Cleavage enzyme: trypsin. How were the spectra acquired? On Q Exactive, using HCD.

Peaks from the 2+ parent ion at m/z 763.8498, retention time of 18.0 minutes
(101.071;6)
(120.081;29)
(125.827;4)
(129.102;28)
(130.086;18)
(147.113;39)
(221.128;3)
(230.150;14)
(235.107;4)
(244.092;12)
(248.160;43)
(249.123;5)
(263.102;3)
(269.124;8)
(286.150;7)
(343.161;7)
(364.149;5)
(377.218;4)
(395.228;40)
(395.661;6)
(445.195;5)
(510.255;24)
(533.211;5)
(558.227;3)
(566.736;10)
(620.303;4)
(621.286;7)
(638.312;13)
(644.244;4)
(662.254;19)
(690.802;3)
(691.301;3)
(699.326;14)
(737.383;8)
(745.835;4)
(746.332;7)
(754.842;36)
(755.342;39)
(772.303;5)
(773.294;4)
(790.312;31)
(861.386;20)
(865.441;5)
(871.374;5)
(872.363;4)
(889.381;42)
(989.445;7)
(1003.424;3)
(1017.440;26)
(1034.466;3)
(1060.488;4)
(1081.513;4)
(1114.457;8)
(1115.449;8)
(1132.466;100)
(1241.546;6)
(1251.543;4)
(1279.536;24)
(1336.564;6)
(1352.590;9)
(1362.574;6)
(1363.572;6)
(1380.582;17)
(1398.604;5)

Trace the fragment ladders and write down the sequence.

The precursor appears at m/z 763.8498 with charge 2+; its neutral mass is 1525.685 Da.

The y-ion series, read from the C-terminus, with a start of 19.018 (water plus a proton):
y1 147.113: +128.095 = K
y2 248.160: +101.047 = T
y3 395.228: +147.068 = F
y4 510.255: +115.027 = D
y5 638.312: +128.057 = Q
y6 737.383: +99.071 = V
y7 865.441: +128.058 = Q
y9 1081.513: +216.072 = a gap consistent with D + T, or E + S
y10 1241.546: +160.033 = C(+57.02)
Beyond the last y ion, up to the whole peptide (MH+): 285.15 = a gap consistent with E + R, or V + W

In the b series, reading runs from the N-terminus and begins at a proton (1.007):
b2 286.150: +285.143 = a gap consistent with E + R, or V + W
b4 533.211: +247.061 = a gap consistent with C(+57.02) + S
b5 662.254: +129.043 = E
b6 790.312: +128.058 = Q
b7 889.381: +99.069 = V
b8 1017.440: +128.059 = Q
b9 1132.466: +115.026 = D
b10 1279.536: +147.070 = F
b11 1380.582: +101.046 = T
Step from the final b ion to the whole peptide (MH+ - H2O): 128.10 = K

From b 533.211, y 1081.513 and the neutral mass: 87.02 = S

These steps get as far as [285.143]C(+57.02)SEQVQDFTK, leaving the gaps open.

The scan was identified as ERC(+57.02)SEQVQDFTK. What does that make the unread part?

- ER: calculated 285.144, observed 285.143
Total: 1525.683 Da calculated, 1525.685 Da from the precursor.

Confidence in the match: 0.99
Interpreted peaks: 101.071 (imm. Q), 120.081 (imm. F), 129.102 (y1-H2O), 130.086 (y1-NH3), 147.113 (y1), 221.128 (FT-CO internal), 230.150 (y2-H2O), 235.107 (DF-CO internal), 244.092 (QD internal), 248.160 (y2), 249.123 (FT internal), 263.102 (DF internal), 269.124 (b2-NH3), 286.150 (b2), 343.161 (VQD internal), 364.149 (DFT internal), 377.218 (y3-H2O), 395.228 (y3), 395.661 (b6²⁺), 445.195 (b7²⁺), 510.255 (y4), 533.211 (b4), 558.227 (b9-NH3²⁺), 566.736 (b9²⁺), 620.303 (y5-H2O), 638.312 (y5), 644.244 (b5-H2O), 662.254 (b5), 699.326 (y11²⁺), 737.383 (y6), 754.842 (parent-H2O²⁺), 755.342 (parent-H2O²⁺ iso1), 772.303 (b6-H2O), 773.294 (b6-NH3), 790.312 (b6), 861.386 (a7), 865.441 (y7), 871.374 (b7-H2O), 872.363 (b7-NH3), 889.381 (b7), 989.445 (a8), 1017.440 (b8), 1081.513 (y9), 1114.457 (b9-H2O), 1115.449 (b9-NH3), 1132.466 (b9), 1241.546 (y10), 1251.543 (a10), 1279.536 (b10), 1352.590 (a11), 1362.574 (b11-H2O), 1363.572 (b11-H2O iso1), 1380.582 (b11)